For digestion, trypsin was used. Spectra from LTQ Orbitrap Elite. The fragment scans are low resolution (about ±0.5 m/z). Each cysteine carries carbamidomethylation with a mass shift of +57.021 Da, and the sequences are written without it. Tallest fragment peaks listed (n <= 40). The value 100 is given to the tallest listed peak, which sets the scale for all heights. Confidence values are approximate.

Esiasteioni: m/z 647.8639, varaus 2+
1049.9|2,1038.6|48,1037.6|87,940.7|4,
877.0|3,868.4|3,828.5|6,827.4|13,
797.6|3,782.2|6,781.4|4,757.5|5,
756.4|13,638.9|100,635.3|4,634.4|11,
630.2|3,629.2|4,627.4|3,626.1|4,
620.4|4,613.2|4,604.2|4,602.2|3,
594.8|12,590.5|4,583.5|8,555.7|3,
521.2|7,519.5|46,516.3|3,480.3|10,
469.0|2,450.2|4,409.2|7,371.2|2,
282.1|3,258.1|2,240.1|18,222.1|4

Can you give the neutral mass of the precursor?
Take the m/z, subtract 1.00728, multiply what remains by 2, and you get 1293.713 Da.

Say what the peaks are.
240.1 b2-H2O
258.1 b2
409.2 y3
450.2 b4-H2O
480.3 y4
519.5 y9^2
521.2 b5-H2O
583.5 y10^2
634.4 b6-H2O
638.9 precursor-H2O^2
756.4 y6
757.5 y6 iso1
797.6 b7-H2O
827.4 y7
828.5 y7 iso1
940.7 y8
1037.6 y9
1038.6 y9 iso1

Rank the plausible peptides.
EKPLALYAFSR (high, 99%)